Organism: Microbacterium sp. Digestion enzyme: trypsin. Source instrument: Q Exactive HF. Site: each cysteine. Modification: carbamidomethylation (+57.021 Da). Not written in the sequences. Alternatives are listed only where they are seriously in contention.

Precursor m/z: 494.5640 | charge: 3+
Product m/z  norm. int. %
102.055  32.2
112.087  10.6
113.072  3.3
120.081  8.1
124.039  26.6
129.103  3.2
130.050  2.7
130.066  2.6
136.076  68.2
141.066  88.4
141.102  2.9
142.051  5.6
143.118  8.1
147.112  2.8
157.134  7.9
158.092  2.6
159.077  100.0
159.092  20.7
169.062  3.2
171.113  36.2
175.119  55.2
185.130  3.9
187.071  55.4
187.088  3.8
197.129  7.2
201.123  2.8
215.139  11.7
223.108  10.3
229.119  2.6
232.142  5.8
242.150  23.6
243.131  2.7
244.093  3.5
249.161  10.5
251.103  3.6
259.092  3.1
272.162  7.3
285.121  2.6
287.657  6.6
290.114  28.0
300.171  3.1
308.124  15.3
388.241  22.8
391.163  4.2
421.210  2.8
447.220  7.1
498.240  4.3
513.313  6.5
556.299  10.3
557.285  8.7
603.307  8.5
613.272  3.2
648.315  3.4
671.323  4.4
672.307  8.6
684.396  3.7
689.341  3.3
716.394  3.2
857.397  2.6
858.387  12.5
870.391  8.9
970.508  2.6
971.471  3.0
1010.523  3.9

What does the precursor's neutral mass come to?
The calculation (m/z − 1.00728) × 3 returns 1480.670 Da.

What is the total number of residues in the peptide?
Its length is 13 residues.

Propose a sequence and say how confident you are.
#1 GEGSYLWDADGRR | 99%

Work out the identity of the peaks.
102.055 (imm(E)), 112.087 (imm(R-NH3)), 136.076 (imm(Y)), 158.092 (y1-NH3), 159.077 (a2), 159.092 (imm(W)), 169.062 (b2-H2O), 175.119 (y1), 187.071 (b2), 223.108 (int(SY-CO)), 243.131 (y4-H2O++), 244.093 (b3), 251.103 (int(SY)), 287.657 (y5++), 290.114 (int(GSY-H2O)), 300.171 (int(LW)), 308.124 (int(GSY)), 388.241 (y3), 421.210 (int(GSYL)), 556.299 (y5-H2O), 557.285 (y5-NH3), 648.315 (y11++), 671.323 (y6-H2O), 672.307 (y6-NH3), 689.341 (y6), 857.397 (y7-H2O), 858.387 (y7-NH3), 971.471 (y8-NH3)

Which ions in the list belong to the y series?
y1, y3, y5, y6 and y11.

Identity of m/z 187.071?
The peak at m/z 187.071 is assigned to b2, which represents the first 2 residues (GE), charge 1+.

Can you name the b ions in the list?
b2 and b3.

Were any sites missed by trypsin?
1 found, after R12.